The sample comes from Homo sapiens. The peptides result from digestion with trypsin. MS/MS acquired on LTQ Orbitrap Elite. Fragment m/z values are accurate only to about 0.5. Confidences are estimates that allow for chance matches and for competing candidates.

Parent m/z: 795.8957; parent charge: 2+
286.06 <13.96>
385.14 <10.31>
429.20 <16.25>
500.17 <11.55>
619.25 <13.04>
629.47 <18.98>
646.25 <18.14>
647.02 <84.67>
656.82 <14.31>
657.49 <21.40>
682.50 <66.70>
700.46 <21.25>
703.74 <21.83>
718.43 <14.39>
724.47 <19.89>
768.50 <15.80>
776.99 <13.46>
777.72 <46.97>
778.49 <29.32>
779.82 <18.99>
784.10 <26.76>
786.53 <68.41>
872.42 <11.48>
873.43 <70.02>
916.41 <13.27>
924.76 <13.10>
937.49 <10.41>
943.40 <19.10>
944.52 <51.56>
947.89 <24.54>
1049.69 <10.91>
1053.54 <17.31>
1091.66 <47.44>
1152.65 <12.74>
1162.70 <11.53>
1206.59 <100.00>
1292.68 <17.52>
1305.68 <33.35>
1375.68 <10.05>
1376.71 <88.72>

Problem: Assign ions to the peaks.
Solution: y3 429.20 | y5 657.49 | y6 786.53 | y7 873.43 | y8 944.52 | y9 1091.66 | y10 1206.59 | y11 1305.68 | y12 1376.71 | b3 286.06 | b4 385.14 | b5 500.17 | b7 718.43 | b10 1049.69 | b11 1162.70 | y6-H2O 768.50 | b6-H2O 629.47 | b7-H2O 700.46 | b9-H2O 916.41 | a6 619.25

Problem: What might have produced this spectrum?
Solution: TIAVDFASEDIYDK[+4.0251] [99%]